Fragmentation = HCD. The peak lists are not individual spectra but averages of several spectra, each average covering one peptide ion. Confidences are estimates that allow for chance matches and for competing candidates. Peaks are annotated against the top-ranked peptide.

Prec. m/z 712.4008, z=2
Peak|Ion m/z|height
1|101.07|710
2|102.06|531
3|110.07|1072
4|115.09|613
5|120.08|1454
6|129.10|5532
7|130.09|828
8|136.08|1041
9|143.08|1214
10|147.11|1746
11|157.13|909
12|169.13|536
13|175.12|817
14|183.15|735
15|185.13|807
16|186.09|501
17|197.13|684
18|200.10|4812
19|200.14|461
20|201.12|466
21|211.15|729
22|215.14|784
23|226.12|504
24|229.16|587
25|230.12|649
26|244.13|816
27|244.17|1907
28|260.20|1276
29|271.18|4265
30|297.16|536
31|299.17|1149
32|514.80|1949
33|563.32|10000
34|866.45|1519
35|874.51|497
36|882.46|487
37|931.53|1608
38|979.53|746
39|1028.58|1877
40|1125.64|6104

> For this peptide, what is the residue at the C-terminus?
Residue: lysine (K).

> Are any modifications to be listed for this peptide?
No, none.

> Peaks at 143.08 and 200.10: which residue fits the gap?
Measured gap 57.02 versus residue mass 57.02: a match to glycine (G).

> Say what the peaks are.
y1+ +K: 147.11
y2+ +L: 260.20
y7+: 874.51
y8+ +G: 931.53
y9+ +P: 1028.58
y9++: 514.80
y10+ +P: 1125.64
y10++: 563.32
b2+ +AA: 143.08
b3+ +G: 200.10
b4+ +V: 299.17
y1-H2O+: 129.10
y1-NH3+: 130.09
a2+: 115.09
a4+: 271.18
VP-CO internal: 169.13
PL-CO internal: 183.15
VP internal: 197.13
PL internal: 211.15
Q immonium: 101.07
E immonium: 102.06
F immonium: 120.08

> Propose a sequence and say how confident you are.
1) AAGVPPGPLFQELK (0.99)

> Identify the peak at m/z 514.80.
m/z 514.80 is labelled y9++, which refers to the last 9 residues (PGPLFQELK), charge 2+.

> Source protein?
Ribonuclease BN (rbn, P0A8V0), residues 166 to 179.